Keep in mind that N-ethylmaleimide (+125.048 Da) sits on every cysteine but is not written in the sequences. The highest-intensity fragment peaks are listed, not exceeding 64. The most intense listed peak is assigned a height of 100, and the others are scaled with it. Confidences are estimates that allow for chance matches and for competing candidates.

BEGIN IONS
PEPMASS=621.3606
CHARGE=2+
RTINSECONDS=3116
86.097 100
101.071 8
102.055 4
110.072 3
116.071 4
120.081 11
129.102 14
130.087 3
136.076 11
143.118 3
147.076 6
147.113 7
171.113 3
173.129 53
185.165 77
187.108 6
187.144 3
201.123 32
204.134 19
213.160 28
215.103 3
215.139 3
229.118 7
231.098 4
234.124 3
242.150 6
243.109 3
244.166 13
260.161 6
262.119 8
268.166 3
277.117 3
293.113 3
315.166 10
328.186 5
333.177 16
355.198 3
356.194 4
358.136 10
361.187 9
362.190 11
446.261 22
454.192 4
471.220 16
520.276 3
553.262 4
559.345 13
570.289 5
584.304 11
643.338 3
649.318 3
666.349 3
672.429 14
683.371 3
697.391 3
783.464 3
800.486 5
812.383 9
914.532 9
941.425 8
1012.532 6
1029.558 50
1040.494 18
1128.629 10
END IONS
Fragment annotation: y1+ +K at 147.113 | y2+ +G at 204.134 | y3+ +E at 333.177 | y4+ +I at 446.261 | y5+ +I at 559.345 | y6+ +L at 672.429 | y7+ +Q at 800.486 | y8+ +N at 914.532 | y9+ +D at 1029.558 | y10+ +V at 1128.629 | b2+ +IV at 213.160 | b3+ +D at 328.186 | b5+ +NQ at 570.289 | b6+ +L at 683.371 | y1-H2O+ at 129.102 | y1-NH3+ at 130.087 | y2-NH3+ at 187.108 | y3-H2O+ at 315.166 | y7-NH3+ at 783.464 | y9-NH3+ at 1012.532 | b5-NH3+ at 553.262 | b6-NH3+ at 666.349 | a2+ at 185.165 | int. VD at 215.103 | int. QL at 242.150 | int. NQ at 243.109 | int. NQL at 356.194 | int. DNQ at 358.136 | int. DNQL at 471.220 | imm(L/I) at 86.097 | imm(Q) at 101.071 | imm(E) at 102.055
Suggested sequence: IVDNQLIIEGK (confidence 99%)
Formula: C55H96N14O18
Precursor error: +3.2 ppm
Intensity explained: 65%
Bond coverage: 10 of 10
Peptide ends: one end was not made by the enzyme
Residues whose order the peaks leave open: none

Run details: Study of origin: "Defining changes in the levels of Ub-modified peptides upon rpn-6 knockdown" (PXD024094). The sample under study is from Caenorhabditis elegans. Study of how proteasome loss changes ubiquitinated peptides in young adult Caenorhabditis elegans. Day-5 adult worms were fed control vector RNAi or rpn-6 RNAi, and diGly-modified peptides were enriched and quantified label-free. Experimental condition: material: whole worms; genotype: wild type; time: day 5 of adulthood; extract: diGly (K-ε-GG) peptide enrichment; treatment: vector RNAi (control). Digested with trypsin. How were the spectra acquired? On Q Exactive HF, using HCD.